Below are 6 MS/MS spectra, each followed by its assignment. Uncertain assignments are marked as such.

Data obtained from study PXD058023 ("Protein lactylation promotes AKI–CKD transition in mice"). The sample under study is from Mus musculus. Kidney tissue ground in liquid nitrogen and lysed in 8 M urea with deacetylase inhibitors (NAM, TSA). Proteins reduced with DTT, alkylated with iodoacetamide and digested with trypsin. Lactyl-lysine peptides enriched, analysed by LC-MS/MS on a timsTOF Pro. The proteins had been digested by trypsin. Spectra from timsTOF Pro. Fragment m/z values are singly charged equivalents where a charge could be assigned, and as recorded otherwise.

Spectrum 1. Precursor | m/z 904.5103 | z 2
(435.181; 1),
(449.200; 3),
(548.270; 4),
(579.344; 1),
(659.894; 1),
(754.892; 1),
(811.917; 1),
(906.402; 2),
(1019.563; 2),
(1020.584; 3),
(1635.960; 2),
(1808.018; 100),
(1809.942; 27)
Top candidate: GDYLVLKPEK[+86.0368]GYLVK (very weak)
Ions assigned: {"b4": 449.200, "b5": 548.270, "y5": 579.344, "y8": 1019.563, "y13": 1635.960, "p": 1808.018}

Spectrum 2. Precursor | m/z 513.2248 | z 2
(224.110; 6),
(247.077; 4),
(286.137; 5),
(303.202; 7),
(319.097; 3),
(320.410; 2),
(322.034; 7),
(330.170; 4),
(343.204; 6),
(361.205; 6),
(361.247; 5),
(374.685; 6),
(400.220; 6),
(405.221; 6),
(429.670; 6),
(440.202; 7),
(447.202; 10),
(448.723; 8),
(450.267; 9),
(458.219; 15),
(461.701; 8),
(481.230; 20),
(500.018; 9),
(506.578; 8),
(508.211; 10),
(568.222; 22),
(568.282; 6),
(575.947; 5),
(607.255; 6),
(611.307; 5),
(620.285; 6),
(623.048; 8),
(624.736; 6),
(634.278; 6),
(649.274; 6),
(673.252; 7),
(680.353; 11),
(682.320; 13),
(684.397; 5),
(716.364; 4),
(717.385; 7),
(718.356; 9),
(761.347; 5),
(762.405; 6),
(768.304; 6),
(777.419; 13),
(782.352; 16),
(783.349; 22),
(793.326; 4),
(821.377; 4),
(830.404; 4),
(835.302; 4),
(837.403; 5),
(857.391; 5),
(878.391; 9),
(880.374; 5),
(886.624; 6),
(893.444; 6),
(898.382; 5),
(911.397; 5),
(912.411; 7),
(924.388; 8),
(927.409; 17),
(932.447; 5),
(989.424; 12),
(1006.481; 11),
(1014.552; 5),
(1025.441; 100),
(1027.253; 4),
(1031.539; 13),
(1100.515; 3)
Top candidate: NEK[+86.0368]DM[+15.9949]MR (very weak); NEK[+86.0368]DMM[+15.9949]R (very weak)
Localization is not certain.
Ions assigned for the first candidate: {"y6-H2O^2+": 447.202, "b3": 458.219, "y4": 568.222, "y5-CH4SO": 718.356, "y5": 782.352, "y6": 911.397, "p": 1025.441}

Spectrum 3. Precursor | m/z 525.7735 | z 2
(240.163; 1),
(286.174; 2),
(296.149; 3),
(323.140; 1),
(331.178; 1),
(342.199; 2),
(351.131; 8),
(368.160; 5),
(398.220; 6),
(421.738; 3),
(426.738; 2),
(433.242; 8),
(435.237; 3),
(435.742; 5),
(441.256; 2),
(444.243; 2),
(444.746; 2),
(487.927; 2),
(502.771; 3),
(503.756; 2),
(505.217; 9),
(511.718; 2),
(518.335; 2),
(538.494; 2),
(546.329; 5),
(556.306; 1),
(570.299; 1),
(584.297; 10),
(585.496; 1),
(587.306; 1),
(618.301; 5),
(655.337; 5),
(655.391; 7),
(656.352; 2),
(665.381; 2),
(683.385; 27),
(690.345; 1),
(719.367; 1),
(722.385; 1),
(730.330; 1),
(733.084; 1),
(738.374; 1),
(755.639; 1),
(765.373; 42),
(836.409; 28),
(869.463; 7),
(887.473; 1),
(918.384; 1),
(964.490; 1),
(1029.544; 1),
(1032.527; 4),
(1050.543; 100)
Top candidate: K[+86.0368]AFLHWY (strong)
Formula: C54H71N11O11
Calculated mass: 1049.5335 Da
Order not fixed by the main ion series: none
Ions assigned: {"b2": 286.174, "b5^2+": 342.199, "y2": 368.160, "int FLH": 398.220, "b3": 433.242, "b6^2+": 435.237, "y3": 505.217, "a4": 518.335, "b4": 546.329, "int FLHW": 584.297, "y4": 618.301, "a5": 655.391, "b5-H2O": 665.381, "b5": 683.385, "y5": 765.373, "y6": 836.409, "b6": 869.463, "p": 1050.543}

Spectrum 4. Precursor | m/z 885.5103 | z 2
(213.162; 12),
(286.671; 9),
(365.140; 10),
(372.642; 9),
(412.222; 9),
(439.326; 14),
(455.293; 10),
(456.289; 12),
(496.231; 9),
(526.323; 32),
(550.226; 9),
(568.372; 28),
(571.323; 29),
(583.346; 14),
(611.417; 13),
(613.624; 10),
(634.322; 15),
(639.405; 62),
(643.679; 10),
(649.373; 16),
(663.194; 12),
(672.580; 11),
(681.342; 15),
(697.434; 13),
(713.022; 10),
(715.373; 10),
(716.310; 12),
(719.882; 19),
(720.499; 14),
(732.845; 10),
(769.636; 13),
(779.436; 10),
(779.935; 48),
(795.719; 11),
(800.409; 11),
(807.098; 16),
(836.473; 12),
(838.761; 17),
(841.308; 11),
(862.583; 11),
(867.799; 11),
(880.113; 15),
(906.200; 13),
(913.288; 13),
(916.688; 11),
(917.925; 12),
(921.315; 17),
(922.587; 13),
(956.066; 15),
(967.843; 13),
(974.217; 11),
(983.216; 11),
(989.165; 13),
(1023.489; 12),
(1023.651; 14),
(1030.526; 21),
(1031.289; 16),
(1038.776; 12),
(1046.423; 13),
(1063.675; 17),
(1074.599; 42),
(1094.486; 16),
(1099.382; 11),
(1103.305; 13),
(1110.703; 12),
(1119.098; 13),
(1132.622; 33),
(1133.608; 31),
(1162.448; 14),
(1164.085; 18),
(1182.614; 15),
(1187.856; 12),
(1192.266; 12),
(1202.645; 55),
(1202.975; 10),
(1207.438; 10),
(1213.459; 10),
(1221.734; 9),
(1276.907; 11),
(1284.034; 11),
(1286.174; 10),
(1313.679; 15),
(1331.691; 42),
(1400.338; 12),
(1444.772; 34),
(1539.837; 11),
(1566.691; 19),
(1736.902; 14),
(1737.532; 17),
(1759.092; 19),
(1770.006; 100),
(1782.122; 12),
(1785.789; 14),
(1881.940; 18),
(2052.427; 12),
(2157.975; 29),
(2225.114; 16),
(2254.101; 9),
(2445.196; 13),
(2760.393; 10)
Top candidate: VLLLEAGPKDLLMGSK[+86.0368] (very weak); VLLLEAGPK[+86.0368]DLLMGSK (very weak)
Localization is not certain.
Ions assigned for the first candidate: {"b2": 213.162, "b4": 439.326, "b5": 568.372, "a6": 611.417, "b6": 639.405, "y14^2+": 779.436, "y9": 1074.599, "y11": 1202.645, "y12-H2O": 1313.679, "y12": 1331.691, "y13": 1444.772, "y14-H2O": 1539.837, "p": 1770.006}

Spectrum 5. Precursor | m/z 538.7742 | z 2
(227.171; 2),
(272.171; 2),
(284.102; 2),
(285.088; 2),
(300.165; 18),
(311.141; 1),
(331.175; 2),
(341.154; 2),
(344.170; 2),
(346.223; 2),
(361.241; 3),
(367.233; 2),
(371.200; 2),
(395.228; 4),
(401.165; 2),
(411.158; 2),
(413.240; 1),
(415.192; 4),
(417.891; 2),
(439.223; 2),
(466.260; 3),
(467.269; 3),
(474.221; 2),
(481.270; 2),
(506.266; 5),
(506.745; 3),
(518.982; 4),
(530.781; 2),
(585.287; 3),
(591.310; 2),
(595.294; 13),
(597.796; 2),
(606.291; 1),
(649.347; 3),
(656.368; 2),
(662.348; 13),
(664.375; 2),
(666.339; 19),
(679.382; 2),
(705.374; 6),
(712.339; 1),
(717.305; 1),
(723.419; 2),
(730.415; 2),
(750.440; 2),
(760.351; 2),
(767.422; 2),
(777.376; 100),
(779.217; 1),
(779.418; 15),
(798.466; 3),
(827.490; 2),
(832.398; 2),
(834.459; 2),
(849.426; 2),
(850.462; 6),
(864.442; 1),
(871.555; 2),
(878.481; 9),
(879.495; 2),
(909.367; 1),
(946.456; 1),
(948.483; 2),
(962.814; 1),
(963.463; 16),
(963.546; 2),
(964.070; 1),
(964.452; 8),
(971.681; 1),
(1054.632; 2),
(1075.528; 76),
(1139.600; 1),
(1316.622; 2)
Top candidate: LWDWDK[+86.0368]K (moderate); LWDWDKK[+86.0368] (very weak)
Localization is not certain.
Protein: Coatomer subunit beta' (Copb2, O55029)
Ions assigned for the first candidate: {"a2": 272.171, "b2": 300.165, "y2": 361.241, "b3": 415.192, "y4": 662.348, "y5-NH3": 760.351, "y5": 777.376, "y6": 963.463}

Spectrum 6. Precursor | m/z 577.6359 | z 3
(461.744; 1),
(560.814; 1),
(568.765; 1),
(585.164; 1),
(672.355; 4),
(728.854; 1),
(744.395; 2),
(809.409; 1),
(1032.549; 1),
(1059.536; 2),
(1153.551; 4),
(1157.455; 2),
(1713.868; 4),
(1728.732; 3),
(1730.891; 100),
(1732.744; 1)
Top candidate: K[+86.0368]DVHMPKHPELADK (very weak); KDVHMPK[+86.0368]HPELADK (very weak)
Localization is not certain.
Ions assigned for the first candidate: {"b7^2+": 461.744, "y6": 672.355, "y7": 809.409, "b8": 1059.536, "p": 1730.891}